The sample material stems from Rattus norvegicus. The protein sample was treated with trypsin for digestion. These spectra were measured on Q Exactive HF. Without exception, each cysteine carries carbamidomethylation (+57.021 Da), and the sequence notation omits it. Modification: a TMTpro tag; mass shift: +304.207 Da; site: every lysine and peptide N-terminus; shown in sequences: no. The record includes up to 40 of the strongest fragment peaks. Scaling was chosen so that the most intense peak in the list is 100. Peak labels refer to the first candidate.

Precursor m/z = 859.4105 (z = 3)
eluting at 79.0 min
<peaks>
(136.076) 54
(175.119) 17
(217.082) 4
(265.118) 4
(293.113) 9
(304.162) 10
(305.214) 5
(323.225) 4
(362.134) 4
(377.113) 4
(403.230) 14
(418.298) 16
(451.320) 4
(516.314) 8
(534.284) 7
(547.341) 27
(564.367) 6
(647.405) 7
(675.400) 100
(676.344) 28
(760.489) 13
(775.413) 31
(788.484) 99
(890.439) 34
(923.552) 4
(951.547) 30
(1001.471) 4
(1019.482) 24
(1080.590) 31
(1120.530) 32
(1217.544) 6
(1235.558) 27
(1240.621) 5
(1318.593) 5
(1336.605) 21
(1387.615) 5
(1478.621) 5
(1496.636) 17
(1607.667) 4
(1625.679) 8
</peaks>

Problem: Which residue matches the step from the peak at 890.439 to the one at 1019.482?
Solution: The spacing comes out at 129.043. That corresponds to glutamate (E), residue mass 129.043.

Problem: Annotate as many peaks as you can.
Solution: y1 +R (175.12), y2 +E (304.16), y3 +V (403.23), y4 +I (516.31), y5 +C (676.34), y6 +V (775.41), y7 +D (890.44), y8 +E (1019.48), y9 +T (1120.53), y10 +D (1235.56), y11 +T (1336.61), y12 +C (1496.64), y13 +E (1625.68), b1 +L (418.30), b2 +E (547.34), b3 +Q (675.40), b4 +I (788.48), b5 +Y (951.55), b6 +E (1080.59), b7 +C (1240.62), y8-H2O (1001.47), y10-H2O (1217.54), y11-H2O (1318.59), y12-H2O (1478.62), y13-H2O (1607.67), a3 (647.41), a4 (760.49), a5 (923.55), internal-TD (217.08), internal-YE-CO (265.12), internal-YE (293.11), internal-CTD (377.11), Y immonium (136.08), whole tag (305.21)

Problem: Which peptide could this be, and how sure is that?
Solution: LEQIYECTDTEDVCIVER - almost certain, 99%

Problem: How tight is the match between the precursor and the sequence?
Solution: m/z (calc) = 859.4108; error = -0.4 ppm.

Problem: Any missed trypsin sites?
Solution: No, none.